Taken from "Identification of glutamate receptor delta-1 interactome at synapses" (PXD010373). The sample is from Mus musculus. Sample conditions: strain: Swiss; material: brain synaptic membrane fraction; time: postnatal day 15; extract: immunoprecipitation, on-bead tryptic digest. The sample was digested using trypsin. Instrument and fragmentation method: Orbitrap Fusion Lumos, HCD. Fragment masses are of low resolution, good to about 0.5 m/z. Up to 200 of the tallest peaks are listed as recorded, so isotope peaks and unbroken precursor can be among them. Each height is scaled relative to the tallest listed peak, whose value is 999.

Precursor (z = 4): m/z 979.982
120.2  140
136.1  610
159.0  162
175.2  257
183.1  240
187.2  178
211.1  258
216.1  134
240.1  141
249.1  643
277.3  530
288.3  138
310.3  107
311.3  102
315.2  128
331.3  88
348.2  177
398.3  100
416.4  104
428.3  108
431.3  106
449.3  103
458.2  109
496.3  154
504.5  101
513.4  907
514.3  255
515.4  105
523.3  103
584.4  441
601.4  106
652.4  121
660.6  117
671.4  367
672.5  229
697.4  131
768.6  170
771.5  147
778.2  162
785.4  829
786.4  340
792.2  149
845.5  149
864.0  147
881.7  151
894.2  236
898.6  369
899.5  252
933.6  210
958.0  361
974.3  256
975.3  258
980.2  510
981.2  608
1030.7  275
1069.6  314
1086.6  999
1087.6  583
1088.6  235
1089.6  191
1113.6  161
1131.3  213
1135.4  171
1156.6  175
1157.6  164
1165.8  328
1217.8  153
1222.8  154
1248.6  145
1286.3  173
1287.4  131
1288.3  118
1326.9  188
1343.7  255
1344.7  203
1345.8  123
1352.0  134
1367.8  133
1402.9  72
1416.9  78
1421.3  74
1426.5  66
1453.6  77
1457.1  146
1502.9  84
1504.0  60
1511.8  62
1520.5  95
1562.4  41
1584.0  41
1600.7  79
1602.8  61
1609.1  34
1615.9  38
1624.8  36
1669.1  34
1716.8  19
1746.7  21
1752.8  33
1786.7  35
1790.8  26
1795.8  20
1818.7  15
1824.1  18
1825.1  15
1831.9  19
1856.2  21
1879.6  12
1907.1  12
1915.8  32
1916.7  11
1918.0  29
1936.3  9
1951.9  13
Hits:
#1 YLATYSNTDSHISFWQMNTSLLGSIGMLNSAPQLR (prob. 99%)
Modified residues: none | Molecular formula: C173H266N46O54S2 | Calculated monoisotopic mass: 3915.8924 Da | Share of listed intensity explained: 52% | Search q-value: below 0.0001 | From protein: WD repeat-containing protein 7 (Wdr7, Q920I9) | Position in protein: 1407-1441 | Protein's organism: Mus musculus
What each peak is: y1 at 175.2, y2 at 288.3, y3 at 416.4, y4 at 513.4, y5 at 584.4, y6 at 671.4, y7 at 785.4, y8 at 898.6, y10 at 1086.6, y13 at 1343.7, b2 at 277.3, b3 at 348.2, b4 at 449.3, b13 at 1453.6, b14 at 1600.7, b15^2 at 894.2, b16^2 at 958.0, b19^2 at 1131.3, y3-H2O at 398.3, y4-NH3 at 496.3, y10-NH3 at 1069.6, b4-H2O at 431.3, b20-H2O^2 at 1165.8, a2 at 249.1, Imm-F at 120.2, Imm-Y at 136.1, Imm-W at 159.0, y4 13C at 514.3, y7 13C at 786.4, y8 13C at 899.5, y10 13C at 1087.6, y13 13C at 1344.7